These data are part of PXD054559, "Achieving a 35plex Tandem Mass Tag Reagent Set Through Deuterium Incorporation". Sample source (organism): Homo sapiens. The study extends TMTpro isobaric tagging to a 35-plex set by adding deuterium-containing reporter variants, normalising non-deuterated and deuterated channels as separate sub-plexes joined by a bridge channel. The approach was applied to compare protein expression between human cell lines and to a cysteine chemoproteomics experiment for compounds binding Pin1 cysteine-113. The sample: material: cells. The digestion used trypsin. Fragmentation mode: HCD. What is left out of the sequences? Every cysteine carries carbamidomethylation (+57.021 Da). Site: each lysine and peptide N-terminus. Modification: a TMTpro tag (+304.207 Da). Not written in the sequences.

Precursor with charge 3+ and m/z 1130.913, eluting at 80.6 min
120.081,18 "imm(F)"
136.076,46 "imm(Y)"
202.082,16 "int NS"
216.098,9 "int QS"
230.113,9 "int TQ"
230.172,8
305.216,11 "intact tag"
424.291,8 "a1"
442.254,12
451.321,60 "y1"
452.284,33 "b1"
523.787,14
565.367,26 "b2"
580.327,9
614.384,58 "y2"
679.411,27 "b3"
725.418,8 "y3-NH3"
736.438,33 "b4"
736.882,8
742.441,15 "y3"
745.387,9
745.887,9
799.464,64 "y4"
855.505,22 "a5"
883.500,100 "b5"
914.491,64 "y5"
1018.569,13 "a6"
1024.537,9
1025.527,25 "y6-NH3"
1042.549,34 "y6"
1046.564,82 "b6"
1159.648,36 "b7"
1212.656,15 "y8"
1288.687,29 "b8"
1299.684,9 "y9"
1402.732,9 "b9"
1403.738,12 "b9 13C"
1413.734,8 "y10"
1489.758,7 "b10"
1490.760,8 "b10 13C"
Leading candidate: FINGFYLENSATQSTNSGIQN(deam)GQYK
Reliability: near certain
Modified residues: deamidation on N21; Molecular formula: C138[13C]14H230N34[15N]4O49; Intensity explained: 92%; From protein: E3 ubiquitin-protein ligase XIAP (XIAP, P98170); Precursor neutral mass: 3389.717 Da; Order not fixed by the main ion series: A11-T15, G18-I19